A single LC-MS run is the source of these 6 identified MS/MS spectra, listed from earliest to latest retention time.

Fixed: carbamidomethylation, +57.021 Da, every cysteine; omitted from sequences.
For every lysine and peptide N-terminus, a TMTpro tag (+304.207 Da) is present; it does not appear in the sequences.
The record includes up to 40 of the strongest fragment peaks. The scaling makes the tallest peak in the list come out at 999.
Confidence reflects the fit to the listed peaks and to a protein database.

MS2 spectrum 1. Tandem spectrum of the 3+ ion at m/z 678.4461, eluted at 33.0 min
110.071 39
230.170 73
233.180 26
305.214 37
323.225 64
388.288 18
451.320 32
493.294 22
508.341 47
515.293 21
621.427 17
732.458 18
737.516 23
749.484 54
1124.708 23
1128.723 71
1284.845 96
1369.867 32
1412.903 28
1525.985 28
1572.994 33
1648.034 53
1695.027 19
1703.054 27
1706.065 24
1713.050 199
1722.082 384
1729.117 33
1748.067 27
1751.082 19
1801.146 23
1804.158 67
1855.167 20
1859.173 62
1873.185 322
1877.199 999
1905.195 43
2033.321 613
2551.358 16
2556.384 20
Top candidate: KKDQIGK [highly likely]
Precursor mass error: +0.7 ppm
Identified fragments: 451.320 (y1), 508.341 (y2), 621.427 (y3), 749.484 (y4), 737.516 (b1), 1284.845 (b3), 1412.903 (b4), 1525.985 (b5), 732.458 (y4-17), 2033.321 (precursor), 305.214 (cleaved tag)

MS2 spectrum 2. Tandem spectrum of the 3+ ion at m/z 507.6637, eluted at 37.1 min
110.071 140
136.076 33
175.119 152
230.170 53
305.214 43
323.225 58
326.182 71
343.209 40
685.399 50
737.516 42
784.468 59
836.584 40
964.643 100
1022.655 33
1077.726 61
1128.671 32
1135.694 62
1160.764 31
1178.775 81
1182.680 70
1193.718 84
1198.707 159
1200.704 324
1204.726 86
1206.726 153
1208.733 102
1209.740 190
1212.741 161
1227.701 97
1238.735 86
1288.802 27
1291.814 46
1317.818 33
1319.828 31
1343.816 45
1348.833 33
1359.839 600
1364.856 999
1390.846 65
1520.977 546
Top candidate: KVQLTPAR [highly likely]
Precursor mass error: -0.2 ppm
Identified fragments: 175.119 (y1), 343.209 (y3), 685.399 (y6), 784.468 (y7), 737.516 (b1), 836.584 (b2), 964.643 (b3), 1077.726 (b4), 1178.775 (b5), 326.182 (y3-17), 1160.764 (b5-18), 1520.977 (precursor), 305.214 (cleaved tag)

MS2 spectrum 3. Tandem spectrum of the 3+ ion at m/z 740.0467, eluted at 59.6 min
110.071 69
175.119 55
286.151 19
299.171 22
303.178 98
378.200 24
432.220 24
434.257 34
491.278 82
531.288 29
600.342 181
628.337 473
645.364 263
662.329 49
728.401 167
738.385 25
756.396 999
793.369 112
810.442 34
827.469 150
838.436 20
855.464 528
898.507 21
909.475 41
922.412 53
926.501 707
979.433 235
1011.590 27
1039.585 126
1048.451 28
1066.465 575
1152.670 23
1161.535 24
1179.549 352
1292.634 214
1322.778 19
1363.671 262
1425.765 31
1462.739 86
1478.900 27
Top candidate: EGHQVALLSGEMMVEQR [almost certain]
Precursor mass error: -1.1 ppm
Identified fragments: 175.119 (y1), 303.178 (y2), 432.220 (y3), 531.288 (y4), 662.329 (y5), 793.369 (y6), 922.412 (y7), 979.433 (y8), 1066.465 (y9), 1179.549 (y10), 1292.634 (y11), 1363.671 (y12), 1462.739 (y13), 434.257 (b1), 491.278 (b2), 628.337 (b3), 756.396 (b4), 855.464 (b5), 926.501 (b6), 1039.585 (b7), 1152.670 (b8), 1425.765 (b11), 286.151 (y2-17), 1048.451 (y9-18), 1161.535 (y10-18), 738.385 (b4-18), 838.436 (b5-17), 909.475 (b6-17), 600.342 (a3), 728.401 (a4), 827.469 (a5), 898.507 (a6), 1011.590 (a7), 299.171 (int(QVA)), 110.071 (immonium H)

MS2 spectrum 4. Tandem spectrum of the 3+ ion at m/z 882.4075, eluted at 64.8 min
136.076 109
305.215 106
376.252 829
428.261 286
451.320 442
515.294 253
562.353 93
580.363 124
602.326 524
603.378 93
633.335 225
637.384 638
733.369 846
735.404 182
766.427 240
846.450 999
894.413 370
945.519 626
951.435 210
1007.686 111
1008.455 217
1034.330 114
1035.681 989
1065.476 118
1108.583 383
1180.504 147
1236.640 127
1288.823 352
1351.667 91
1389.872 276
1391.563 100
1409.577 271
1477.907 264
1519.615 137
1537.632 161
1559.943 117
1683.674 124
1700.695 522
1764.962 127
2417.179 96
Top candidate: APCTCGGGDNDQYVLMSSPVGR [almost certain]
Precursor mass error: +0.1 ppm
Identified fragments: 428.261 (y4), 515.294 (y5), 602.326 (y6), 733.369 (y7), 846.450 (y8), 945.519 (y9), 1108.583 (y10), 1236.640 (y11), 1351.667 (y12), 376.252 (b1), 633.335 (b3), 894.413 (b5), 951.435 (b6), 1008.455 (b7), 1065.476 (b8), 1180.504 (b9), 1409.577 (b11), 1537.632 (b12), 1700.695 (b13), 1391.563 (b11-18), 1519.615 (b12-18), 1683.674 (b13-17), 136.076 (immonium Y), 305.215 (cleaved tag)

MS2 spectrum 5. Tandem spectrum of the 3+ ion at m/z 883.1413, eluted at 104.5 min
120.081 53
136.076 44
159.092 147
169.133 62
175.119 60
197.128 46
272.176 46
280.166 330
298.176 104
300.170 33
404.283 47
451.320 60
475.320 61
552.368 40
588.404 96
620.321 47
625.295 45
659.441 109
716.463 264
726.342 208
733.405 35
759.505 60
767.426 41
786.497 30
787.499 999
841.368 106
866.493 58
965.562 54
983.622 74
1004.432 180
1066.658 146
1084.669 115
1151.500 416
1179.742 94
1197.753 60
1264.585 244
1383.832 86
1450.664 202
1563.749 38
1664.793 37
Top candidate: VAIAGAPVTLWIFYDTGYTER [almost certain]
Precursor mass error: +0.1 ppm
Identified fragments: 175.119 (y1), 625.295 (y5), 726.342 (y6), 841.368 (y7), 1004.432 (y8), 1151.500 (y9), 1264.585 (y10), 1450.664 (y11), 1563.749 (y12), 1664.793 (y13), 404.283 (b1), 475.320 (b2), 588.404 (b3), 659.441 (b4), 716.463 (b5), 787.499 (b6), 983.622 (b8), 1084.669 (b9), 1197.753 (b10), 1383.832 (b11), 1066.658 (b9-18), 1179.742 (b10-18), 759.505 (a6), 169.133 (int(PV-28)), 197.128 (int(PV)), 272.176 (int(LW-28)), 280.166 (int(PVT-18)), 298.176 (int(PVT)), 300.170 (int(LW)), 120.081 (immonium F), 136.076 (immonium Y), 159.092 (immonium W)

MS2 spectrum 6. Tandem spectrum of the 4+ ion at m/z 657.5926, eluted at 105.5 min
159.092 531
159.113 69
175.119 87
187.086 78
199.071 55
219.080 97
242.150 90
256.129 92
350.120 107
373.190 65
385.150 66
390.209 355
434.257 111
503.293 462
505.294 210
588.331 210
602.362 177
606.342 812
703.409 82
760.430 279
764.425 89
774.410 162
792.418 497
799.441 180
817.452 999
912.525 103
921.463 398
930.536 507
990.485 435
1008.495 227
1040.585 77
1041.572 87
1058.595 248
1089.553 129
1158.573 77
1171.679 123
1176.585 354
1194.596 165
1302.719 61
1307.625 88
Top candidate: EATWESVSMMLQLGGTVIGSAR [almost certain]
Precursor mass error: -0.2 ppm
Identified fragments: 175.119 (y1), 390.209 (y4), 503.293 (y5), 602.362 (y6), 703.409 (y7), 760.430 (y8), 817.452 (y9), 930.536 (y10), 1058.595 (y11), 1171.679 (y12), 1302.719 (y13), 434.257 (b1), 505.294 (b2), 606.342 (b3), 792.418 (b4), 921.463 (b5), 1008.495 (b6), 1194.596 (b8), 799.441 (y9-18), 912.525 (y10-18), 1040.585 (y11-18), 1041.572 (y11-17), 588.331 (b3-18), 774.410 (b4-18), 990.485 (b6-18), 1089.553 (b7-18), 1176.585 (b8-18), 1307.625 (b9-18), 764.425 (a4), 219.080 (int(SM)), 242.150 (int(LQ)), 350.120 (int(SMM)), 373.190 (int(MLQ)), 159.092 (immonium W)

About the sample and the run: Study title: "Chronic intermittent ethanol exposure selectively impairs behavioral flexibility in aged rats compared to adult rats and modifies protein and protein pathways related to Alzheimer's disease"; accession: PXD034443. Derived from Rattus norvegicus. The sample: material: hippocampus; time: young adult (8 weeks old at start); tmt mix: ethanol gavage and water gavage rats; fraction: 19. The sample was digested using trypsin. The instrument in this experiment was Q Exactive HF.